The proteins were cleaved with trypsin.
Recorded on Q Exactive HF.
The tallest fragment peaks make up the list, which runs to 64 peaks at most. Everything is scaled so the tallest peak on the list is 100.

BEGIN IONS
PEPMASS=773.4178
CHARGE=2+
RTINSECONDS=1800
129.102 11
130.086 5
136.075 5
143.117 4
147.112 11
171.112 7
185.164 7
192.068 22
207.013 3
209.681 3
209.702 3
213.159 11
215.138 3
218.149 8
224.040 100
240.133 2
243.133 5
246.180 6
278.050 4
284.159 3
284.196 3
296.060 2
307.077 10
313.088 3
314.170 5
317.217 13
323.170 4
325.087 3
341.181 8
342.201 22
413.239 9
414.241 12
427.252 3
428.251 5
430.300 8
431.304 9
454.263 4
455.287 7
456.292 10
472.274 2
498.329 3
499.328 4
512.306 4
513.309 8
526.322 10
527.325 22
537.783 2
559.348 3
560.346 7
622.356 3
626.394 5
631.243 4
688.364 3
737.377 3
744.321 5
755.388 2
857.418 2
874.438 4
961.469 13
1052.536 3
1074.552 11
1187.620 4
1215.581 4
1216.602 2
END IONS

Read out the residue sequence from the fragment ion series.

At charge 2+, a precursor m/z of 773.4178 gives a neutral mass of 1544.821 Da.

With water plus a proton (19.018) as the starting point, the y ladder from the C-terminus reads:
y1 147.112: +128.094 = K
y2 218.149: +71.037 = A
y(n) 622.356: +404.207 = a stretch that the mass alone does not identify
y(n) 737.377: +115.021 = D
y(n) 874.438: +137.061 = H
y(n) 961.469: +87.031 = S
y(n) 1074.552: +113.083 = L/I
y(n) 1187.620: +113.068 = L/I
Last y ion to whole peptide (MH+): 358.21 = a stretch that the mass alone does not identify

b ions, from the N-terminus, starting at a proton (1.007):
b2 171.112: +170.105 = a gap that may be A + V, or G + L/I (this step gives no order)
b(n) 472.274: +301.162 = a stretch that the mass alone does not identify
b(n) 1052.536: +580.262 = a stretch that the mass alone does not identify
b(n) 1215.581: +163.045 = Y
Interval from the last b ion to the full peptide (MH+ less H2O): 312.24 = a stretch that the mass alone does not identify

Given the precursor mass, the b ion at 171.112 and the y ion at 1187.620 break bonds that are 188.10 apart: a stretch that the mass alone does not identify
Given the precursor mass, the b ion at 1052.536 and the y ion at 622.356 break bonds that are 128.06 apart: a gap that may be Q, or A + G (this step gives no order)
Given the precursor mass, the b ion at 1215.581 and the y ion at 218.149 break bonds that are 113.11 apart: L/I

Result: {170.105}{188.10}LLSHD{128.06}YLAK, incomplete where a mass is shown. L = Leu or Ile.

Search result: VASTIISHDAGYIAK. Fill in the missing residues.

VA accounts for the 170.105 gap (calc. 170.106).
ST accounts for the 188.10 gap (calc. 188.080).
AG accounts for the 128.06 gap (calc. 128.059).
Peptide mass: 1544.820 Da (calculated).

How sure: 0.99
Peak assignments:
- 129.102: y1-H2O
- 130.086: y1-NH3
- 136.075: immonium Y
- 143.117: a2
- 147.112: y1
- 171.112: b2
- 218.149: y2
- 240.133: b3-H2O
- 341.181: b4-H2O
- 454.263: b5-H2O
- 472.274: b5
- 537.783: y10(2+)
- 622.356: y6
- 688.364: y13(2+)
- 737.377: y7
- 857.418: y8-NH3
- 874.438: y8
- 961.469: y9
- 1052.536: b11
- 1074.552: y10
- 1187.620: y11
- 1215.581: b12